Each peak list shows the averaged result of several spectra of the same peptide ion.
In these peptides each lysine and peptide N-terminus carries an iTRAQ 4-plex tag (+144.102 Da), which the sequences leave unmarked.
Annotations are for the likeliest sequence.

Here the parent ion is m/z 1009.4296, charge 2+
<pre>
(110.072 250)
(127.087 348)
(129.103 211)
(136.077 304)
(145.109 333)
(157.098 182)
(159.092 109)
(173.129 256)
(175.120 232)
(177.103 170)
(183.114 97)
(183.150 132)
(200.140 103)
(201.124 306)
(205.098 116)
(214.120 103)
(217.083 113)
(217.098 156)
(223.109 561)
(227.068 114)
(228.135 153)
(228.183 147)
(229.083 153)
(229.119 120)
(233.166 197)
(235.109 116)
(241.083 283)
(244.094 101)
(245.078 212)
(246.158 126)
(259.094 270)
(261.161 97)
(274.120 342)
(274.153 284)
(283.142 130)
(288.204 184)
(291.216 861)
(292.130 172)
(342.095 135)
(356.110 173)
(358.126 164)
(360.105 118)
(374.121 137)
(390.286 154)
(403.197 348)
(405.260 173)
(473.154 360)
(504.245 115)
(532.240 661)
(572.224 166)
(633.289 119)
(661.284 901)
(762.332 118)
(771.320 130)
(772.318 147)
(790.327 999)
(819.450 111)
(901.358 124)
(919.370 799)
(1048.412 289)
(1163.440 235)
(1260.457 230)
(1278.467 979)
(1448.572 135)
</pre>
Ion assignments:
| m/z | ion |
|---|---|
| 223.109 | y2 +FG |
| 274.153 | b1 +E |
| 403.197 | b2 +E |
| 532.240 | b3 +E |
| 661.284 | b4 +E |
| 790.327 | b5 +E |
| 919.370 | b6 +E |
| 1048.412 | b7 +E |
| 1163.440 | b8 +D |
| 1278.467 | b9 +D |
| 1448.572 | b11 +LG |
| 205.098 | y2-H2O |
| 772.318 | b5-H2O |
| 901.358 | b6-H2O |
| 1260.457 | b9-H2O |
| 246.158 | a1 |
| 504.245 | a3 |
| 633.289 | a4 |
| 762.332 | a5 |
| 173.129 | SL-CO internal |
| 183.114 | SL-H2O internal |
| 201.124 | SL internal |
| 217.083 | ED-CO internal |
| 217.098 | FS-H2O internal |
| 227.068 | ED-H2O internal |
| 229.119 | DL internal |
| 233.166 | LF-CO internal |
| 235.109 | FS internal |
| 241.083 | EE-H2O internal |
| 245.078 | ED internal |
| 259.094 | EE internal |
| 261.161 | LF internal |
| 274.120 | GFS-H2O internal |
| 292.130 | GFS internal |
| 342.095 | EDD-H2O internal |
| 356.110 | EED-H2O internal |
| 360.105 | EDD internal |
| 374.121 | EED internal |
| 145.109 | whole tag |
Proposed peptide: EEEEEEEDDLGFSLFG (0.99)
Matched intensity: 68%
Source protein: Large ribosomal subunit protein P2 (MAL3P3.19, O00806)
Taxon: Plasmodium falciparum
Order not shown by the fragments: L10-G11, F12-L14, F15-G16

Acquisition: Sample from Plasmodium falciparum. The data were collected using HCD fragmentation.